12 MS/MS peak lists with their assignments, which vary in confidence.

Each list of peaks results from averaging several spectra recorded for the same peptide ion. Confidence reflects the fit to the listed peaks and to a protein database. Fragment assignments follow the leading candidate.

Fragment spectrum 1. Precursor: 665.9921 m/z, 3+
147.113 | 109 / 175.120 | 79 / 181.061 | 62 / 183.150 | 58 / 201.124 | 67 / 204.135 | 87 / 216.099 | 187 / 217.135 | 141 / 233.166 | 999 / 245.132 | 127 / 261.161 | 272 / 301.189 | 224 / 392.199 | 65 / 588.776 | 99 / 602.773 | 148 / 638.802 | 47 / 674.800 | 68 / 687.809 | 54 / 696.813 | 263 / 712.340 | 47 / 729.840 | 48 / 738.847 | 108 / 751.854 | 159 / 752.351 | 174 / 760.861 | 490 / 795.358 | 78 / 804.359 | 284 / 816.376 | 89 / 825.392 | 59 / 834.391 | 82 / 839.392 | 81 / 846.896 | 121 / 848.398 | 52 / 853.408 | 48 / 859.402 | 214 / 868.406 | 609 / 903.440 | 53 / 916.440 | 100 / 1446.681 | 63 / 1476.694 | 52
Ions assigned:
- y1 +K, 147.113
- y2 +G, 204.135
- y3 +P, 301.189
- y12^2, 638.802
- y13^2 +F, 712.340
- y14^2 +P, 760.861
- y16^2 +SQ, 868.406
- b2 +FL, 261.161
- y14-18^2, 751.854
- y14-17^2, 752.351
- y15-17^2, 816.376
- y16-18^2, 859.402
- y17-17^2, 916.440
- a2, 233.166
- internal LS, 201.124
- internal SQ, 216.099
- internal PF-28, 217.135
- internal PF, 245.132
- internal PFF, 392.199
Candidate peptides: {"FLSQPFFVAEVFTGSPGK + a potassium ion in place of a proton (+37.956 Da) (site open)": 0.90}

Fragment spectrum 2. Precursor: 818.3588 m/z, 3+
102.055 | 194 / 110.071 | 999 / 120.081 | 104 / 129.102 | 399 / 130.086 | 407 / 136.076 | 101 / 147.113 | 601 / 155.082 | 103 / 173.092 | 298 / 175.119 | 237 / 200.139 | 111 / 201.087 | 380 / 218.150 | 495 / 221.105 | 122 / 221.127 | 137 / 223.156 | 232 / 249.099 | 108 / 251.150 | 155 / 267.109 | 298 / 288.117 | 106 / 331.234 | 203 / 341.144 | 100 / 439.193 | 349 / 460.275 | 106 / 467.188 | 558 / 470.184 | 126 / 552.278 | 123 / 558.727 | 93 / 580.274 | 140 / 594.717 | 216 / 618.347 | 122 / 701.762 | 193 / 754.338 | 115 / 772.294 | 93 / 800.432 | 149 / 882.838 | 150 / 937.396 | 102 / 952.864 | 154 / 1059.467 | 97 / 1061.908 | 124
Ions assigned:
- y1 +K, 147.113
- y2 +A, 218.150
- y3 +L, 331.234
- y4 +E, 460.275
- y6 +SA, 618.347
- y18^2, 937.396
- b2 +AE, 201.087
- b4 +EH, 467.188
- b5 +I, 580.274
- b7 +SS, 754.338
- b11^2, 594.717
- b13^2 +VD, 701.762
- b16^2 +YAQ, 882.838
- b20^2, 1061.908
- y1-18, 129.102
- y1-17, 130.086
- y2-18, 200.139
- b18-18^2, 952.864
- a2, 173.092
- a4, 439.193
- a5, 552.278
- internal HI-28, 223.156
- internal EH-18, 249.099
- internal HI, 251.150
- internal EH, 267.109
- internal SAE, 288.117
- imm. E, 102.055
- imm. H, 110.071
- imm. Y, 136.076
Candidate peptides: {"AEEHISSSHGDVDYAQASAELAK plus a potassium ion in place of a proton (+37.956 Da), site not determined": 0.99}

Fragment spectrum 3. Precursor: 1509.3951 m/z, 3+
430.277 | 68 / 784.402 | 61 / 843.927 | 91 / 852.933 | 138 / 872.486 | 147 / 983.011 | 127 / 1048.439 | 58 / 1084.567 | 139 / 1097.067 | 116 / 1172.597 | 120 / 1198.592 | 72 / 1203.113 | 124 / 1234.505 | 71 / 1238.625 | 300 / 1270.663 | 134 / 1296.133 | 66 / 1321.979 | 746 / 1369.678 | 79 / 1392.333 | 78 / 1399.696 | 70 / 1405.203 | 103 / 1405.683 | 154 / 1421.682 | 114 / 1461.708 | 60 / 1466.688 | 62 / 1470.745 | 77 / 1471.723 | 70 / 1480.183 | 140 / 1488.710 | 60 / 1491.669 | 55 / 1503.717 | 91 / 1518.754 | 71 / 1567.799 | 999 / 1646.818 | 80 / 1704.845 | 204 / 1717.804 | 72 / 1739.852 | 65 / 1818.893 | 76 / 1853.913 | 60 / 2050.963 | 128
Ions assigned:
- y4, 430.277
- y8, 872.486
- y10 +PD, 1084.567
- y12 +VS, 1270.663
- y13 +E, 1399.696
- y14 +A, 1470.745
- y15 +P, 1567.799
- y15^2, 784.402
- y16 +H, 1704.845
- y16^2, 852.933
- y18^2 +LF, 983.011
- y20^2 +LD, 1097.067
- y22^2 +PD, 1203.113
- y23^2 +A, 1238.625
- y24^2 +D, 1296.133
- y25^2 +F, 1369.678
- y26^2 +A, 1405.203
- y27^2 +L, 1461.708
- y30^2 +KEL, 1646.818
- y32^2 +AD, 1739.852
- y39^3, 1392.333
- b10, 1048.439
- b12 +AD, 1234.505
- b16, 1717.804
- b19 +AFD, 2050.963
- b27^2, 1480.183
- y16-18^2, 843.927
- precursor-17^3, 1503.717
- y26^2 isotope, 1405.683
Candidate peptides: {"YTSPDPC(+57.02)AGVADKELLAFDAPDLDLFHPAEVSPDEAIELAAR": 0.90}

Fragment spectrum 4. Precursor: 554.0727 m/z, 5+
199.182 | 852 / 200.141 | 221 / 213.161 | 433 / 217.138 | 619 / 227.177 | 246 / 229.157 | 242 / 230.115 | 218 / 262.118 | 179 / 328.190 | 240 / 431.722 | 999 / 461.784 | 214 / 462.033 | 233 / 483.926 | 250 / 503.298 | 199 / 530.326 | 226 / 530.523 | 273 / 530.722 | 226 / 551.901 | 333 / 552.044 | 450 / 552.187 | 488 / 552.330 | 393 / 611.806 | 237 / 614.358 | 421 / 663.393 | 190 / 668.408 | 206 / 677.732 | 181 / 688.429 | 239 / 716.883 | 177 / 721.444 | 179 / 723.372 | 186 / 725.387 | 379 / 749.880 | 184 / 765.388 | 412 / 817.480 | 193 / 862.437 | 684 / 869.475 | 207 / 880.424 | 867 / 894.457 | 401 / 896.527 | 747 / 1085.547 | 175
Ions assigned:
- y7, 869.475
- y9 +DT, 1085.547
- y10^2 +H, 611.806
- y12^2 +YL, 749.880
- y4-18, 503.298
Candidate peptides: {"YKFNMPSSEAIYLHDTPNHNLFK": 0.60}

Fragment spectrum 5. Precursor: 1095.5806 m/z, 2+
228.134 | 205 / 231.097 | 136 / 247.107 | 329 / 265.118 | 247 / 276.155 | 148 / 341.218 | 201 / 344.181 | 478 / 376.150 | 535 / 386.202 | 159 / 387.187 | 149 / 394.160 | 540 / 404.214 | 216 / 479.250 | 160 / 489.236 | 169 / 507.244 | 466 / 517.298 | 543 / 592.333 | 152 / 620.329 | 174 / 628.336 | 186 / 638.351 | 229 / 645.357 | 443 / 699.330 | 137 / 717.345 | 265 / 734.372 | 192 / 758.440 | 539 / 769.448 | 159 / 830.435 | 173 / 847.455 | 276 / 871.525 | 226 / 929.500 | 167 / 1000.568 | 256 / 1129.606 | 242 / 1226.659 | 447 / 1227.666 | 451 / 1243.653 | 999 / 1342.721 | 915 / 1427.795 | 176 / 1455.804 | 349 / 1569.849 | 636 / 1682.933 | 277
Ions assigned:
- y2 +EK, 276.155
- y3 +Q, 404.214
- y4 +L, 517.298
- y5 +Q, 645.357
- y6 +L, 758.440
- y7 +I, 871.525
- y8 +E, 1000.568
- y9 +E, 1129.606
- y10 +N, 1243.653
- y11 +V, 1342.721
- y12 +L, 1455.804
- b2 +YT, 265.118
- b3 +E, 394.160
- b4 +L, 507.244
- b5 +L, 620.329
- y3-18, 386.202
- y3-17, 387.187
- y5-17, 628.336
- b2-18, 247.107
- b3-18, 376.150
- b4-18, 489.236
- b6-18, 717.345
- b7-18, 830.435
- b8-18, 929.500
- a4, 479.250
- a5, 592.333
- internal TE, 231.097
- internal TEL, 344.181
Candidate peptides: {"YTELLN(+0.98)LVNEEILQLQEK": 0.99}

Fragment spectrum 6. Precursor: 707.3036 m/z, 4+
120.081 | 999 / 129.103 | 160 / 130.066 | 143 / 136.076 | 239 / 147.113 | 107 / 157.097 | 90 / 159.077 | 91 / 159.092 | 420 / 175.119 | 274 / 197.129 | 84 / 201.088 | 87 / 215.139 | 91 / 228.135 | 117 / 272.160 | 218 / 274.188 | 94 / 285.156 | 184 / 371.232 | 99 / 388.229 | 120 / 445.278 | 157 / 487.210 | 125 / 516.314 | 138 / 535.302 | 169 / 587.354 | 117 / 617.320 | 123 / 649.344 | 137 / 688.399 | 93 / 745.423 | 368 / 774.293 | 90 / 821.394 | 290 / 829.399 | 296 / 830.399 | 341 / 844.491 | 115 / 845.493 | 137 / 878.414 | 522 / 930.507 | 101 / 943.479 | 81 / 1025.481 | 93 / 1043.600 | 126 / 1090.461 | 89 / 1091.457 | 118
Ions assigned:
- y1 +R, 175.119
- y2 +V, 274.188
- y3 +N, 388.229
- y4 +F, 535.302
- y5 +N, 649.344
- y7 +N(+0.98)G, 821.394
- y8 +G, 878.414
- y9 +F, 1025.481
- b3 +YWH, 487.210
- internal AE, 201.088
- internal LN, 228.135
- imm. F, 120.081
- imm. Y, 136.076
- imm. W, 159.092
Candidate peptides: {"YWHDGGQWNDDAELNFGN(+0.98)GNFNVR": 0.85}

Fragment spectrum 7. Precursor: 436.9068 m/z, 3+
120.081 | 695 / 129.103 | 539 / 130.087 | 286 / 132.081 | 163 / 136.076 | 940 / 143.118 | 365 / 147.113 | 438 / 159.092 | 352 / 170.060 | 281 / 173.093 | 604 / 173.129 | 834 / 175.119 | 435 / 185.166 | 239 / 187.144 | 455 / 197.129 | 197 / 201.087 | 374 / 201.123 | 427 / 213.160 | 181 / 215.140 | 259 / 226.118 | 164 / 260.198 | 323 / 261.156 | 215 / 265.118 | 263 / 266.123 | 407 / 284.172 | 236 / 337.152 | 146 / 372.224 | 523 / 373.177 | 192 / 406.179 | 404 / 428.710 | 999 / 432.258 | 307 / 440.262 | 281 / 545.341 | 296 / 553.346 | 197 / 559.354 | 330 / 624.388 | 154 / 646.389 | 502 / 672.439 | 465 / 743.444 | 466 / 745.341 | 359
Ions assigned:
- y1 +K, 147.113
- y2 +H, 284.172
- y4 +GV, 440.262
- y5 +L, 553.346
- y6 +A, 624.388
- y1-18, 129.103
- y1-17, 130.087
- imm. W, 159.092
Candidate peptides: {"WAVEQAALGVHK": 0.90}

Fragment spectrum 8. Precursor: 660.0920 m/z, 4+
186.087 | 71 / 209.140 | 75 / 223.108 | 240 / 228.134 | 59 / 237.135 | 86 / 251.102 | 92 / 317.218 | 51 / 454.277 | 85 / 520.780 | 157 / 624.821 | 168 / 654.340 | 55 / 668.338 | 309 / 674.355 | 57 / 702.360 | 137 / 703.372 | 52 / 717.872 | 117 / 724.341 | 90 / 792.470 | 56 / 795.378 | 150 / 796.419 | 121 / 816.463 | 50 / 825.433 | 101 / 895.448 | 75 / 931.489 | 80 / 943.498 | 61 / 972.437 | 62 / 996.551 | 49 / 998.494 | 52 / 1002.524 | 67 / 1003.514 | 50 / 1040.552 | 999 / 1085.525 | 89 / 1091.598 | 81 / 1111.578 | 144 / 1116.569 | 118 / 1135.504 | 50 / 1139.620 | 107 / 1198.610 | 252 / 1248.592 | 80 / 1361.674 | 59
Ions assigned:
- y3 +AVK, 317.218
- y4 +H, 454.277
- y6^3 +DL, 228.134
- y8 +FN, 943.498
- y9 +P, 1040.552
- y9^2, 520.780
- y10 +V, 1139.620
- y23^3, 825.433
- b2 +YS, 251.102
- b11, 1135.504
- b12 +I, 1248.592
- b13 +I, 1361.674
- a2, 223.108
- internal HV-28, 209.140
- internal HV, 237.135
- internal PFNDLH, 724.341
Candidate peptides: {"YSDGFGPKPADIIHVPFNDLHAVK": 0.99}

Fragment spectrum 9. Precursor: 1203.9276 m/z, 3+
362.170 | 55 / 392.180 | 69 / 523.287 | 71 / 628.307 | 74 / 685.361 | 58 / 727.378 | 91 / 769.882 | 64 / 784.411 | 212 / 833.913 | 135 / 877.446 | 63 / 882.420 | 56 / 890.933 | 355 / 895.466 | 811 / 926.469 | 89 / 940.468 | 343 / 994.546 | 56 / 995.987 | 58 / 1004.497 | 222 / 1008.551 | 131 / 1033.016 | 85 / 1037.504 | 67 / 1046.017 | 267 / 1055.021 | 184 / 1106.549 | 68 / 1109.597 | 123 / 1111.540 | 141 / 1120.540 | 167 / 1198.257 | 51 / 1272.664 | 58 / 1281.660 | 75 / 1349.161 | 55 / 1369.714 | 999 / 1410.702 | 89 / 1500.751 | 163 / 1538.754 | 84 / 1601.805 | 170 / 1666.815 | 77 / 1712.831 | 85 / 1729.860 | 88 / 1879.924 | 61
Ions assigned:
- y4, 523.287
- y6 +GF, 727.378
- y8 +PA, 895.466
- y9 +L, 1008.551
- y10 +T, 1109.597
- y11 +Y, 1272.664
- y12 +P, 1369.714
- y12^2, 685.361
- y13 +M, 1500.751
- y14 +T, 1601.805
- b3 +YVE, 392.180
- b5 +VH, 628.307
- b6 +R, 784.411
- b8 +PL, 994.546
- b11 +SAE, 1281.660
- b12 +E, 1410.702
- b13 +Q, 1538.754
- b13^2, 769.882
- b14 +Q, 1666.815
- b14^2, 833.913
- b15^2 +N, 890.933
- b16 +V, 1879.924
- b16^2, 940.468
- y15-18, 1712.831
- b15-17^2, 882.420
- b17-18^2, 995.987
- b23-18^2, 1349.161
- precursor-17^3, 1198.257
- internal PYT, 362.170
Candidate peptides: {"YVEVHRPLSAEEQQNVQ(+0.98)TMPYTLPAGFTQFK": 0.95}

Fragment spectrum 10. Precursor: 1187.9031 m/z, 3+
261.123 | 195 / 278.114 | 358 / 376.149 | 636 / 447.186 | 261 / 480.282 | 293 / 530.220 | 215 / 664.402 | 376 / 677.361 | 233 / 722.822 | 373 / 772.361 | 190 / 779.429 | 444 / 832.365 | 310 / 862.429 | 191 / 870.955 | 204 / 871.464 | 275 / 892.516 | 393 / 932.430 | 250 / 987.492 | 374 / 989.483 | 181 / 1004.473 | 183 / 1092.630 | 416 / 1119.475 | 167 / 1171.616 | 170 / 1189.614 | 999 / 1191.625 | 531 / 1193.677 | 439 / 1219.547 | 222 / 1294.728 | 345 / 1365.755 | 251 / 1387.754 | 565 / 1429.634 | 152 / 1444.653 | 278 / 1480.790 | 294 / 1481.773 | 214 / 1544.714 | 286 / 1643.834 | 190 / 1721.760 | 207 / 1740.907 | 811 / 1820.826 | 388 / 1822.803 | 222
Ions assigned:
- y4, 480.282
- y6 +AL, 664.402
- y7 +D, 779.429
- y8 +L, 892.516
- y10 +SL, 1092.630
- y11 +T, 1193.677
- y12 +T, 1294.728
- y13 +A, 1365.755
- y14 +D, 1480.790
- y16 +PY, 1740.907
- y16^2, 870.955
- b3 +YN(+0.98)P, 376.149
- internal PY, 261.123
- internal PYDA, 447.186
- y16^2 isotope, 871.464
- y14 isotope, 1481.773
Candidate peptides: {"YN(+0.98)PEVDTAPHSAFYEVPYDATTSLLDALGYIK": 0.90}

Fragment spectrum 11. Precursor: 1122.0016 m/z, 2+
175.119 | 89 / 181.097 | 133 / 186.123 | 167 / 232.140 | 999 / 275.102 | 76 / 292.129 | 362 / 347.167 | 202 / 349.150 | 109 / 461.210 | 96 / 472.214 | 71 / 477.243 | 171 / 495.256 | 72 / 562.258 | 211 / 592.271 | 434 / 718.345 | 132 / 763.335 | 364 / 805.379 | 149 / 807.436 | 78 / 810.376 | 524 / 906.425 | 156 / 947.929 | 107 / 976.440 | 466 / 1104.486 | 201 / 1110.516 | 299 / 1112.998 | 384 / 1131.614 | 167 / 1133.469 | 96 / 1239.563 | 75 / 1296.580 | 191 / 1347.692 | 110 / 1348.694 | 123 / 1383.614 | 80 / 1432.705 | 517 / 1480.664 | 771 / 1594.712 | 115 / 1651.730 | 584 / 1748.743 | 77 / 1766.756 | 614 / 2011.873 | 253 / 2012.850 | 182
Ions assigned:
- y1 +R, 175.119
- y2 +G, 232.140
- y3 +N(+0.98), 347.167
- y4 +N, 461.210
- y5 +T, 562.258
- y7 +GV, 718.345
- y8 +S, 805.379
- y9 +T, 906.425
- y11 +GF, 1110.516
- y12 +E, 1239.563
- y13 +G, 1296.580
- y14 +S, 1383.614
- y15 +P, 1480.664
- y16 +N, 1594.712
- y17 +G, 1651.730
- y18 +N(+0.98), 1766.756
- y19^2 +K, 947.929
- y20^2 +G, 976.440
- b2 +YQ, 292.129
- b3 +G, 349.150
- b4 +K, 477.243
- b5 +N(+0.98), 592.271
- b7 +GN, 763.335
- b20, 2011.873
- y18-18, 1748.743
- b2-17, 275.102
- precursor-18^2, 1112.998
- internal GK, 186.123
- b20 isotope, 2012.850
Candidate peptides: {"YQGKN(+0.98)GNPSGEGFTSGVTNN(+0.98)GR": 0.99}

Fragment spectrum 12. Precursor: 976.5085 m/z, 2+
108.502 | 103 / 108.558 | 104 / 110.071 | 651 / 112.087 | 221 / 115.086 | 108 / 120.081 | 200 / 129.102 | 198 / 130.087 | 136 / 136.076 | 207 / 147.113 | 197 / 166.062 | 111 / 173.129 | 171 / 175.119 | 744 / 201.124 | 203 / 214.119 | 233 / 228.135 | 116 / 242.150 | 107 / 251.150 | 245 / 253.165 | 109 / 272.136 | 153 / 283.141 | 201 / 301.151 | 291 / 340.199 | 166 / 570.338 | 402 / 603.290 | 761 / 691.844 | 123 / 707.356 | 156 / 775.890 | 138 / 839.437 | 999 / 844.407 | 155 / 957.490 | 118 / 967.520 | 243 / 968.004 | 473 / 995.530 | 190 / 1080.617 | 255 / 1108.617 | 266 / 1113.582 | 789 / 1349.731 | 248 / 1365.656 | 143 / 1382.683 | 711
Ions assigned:
- y1 +R, 175.119
- y6, 844.407
- y7 +I, 957.490
- y9 +GV, 1113.582
- y12 +PGD, 1382.683
- y12^2, 691.844
- b3 +GGV, 214.119
- b4 +S, 301.151
- b6 +LR, 570.338
- b9 +PGD, 839.437
- b11 +GV, 995.530
- b12 +I, 1108.617
- b15^2 +HSW(+31.99), 775.890
- y2-17, 272.136
- y4-17, 603.290
- y12-17, 1365.656
- b4-18, 283.141
- a11, 967.520
- a12, 1080.617
- precursor-17^2, 968.004
- internal SL-28, 173.129
- internal SL, 201.124
- internal LN, 228.135
- internal IH, 251.150
- imm. H, 110.071
- imm. R-17, 112.087
Candidate peptides: {"GGVSLRPGDGVIHSW(+31.99)LNR": 0.99}

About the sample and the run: Taxon: Escherichia coli. Fragmentation mode: HCD.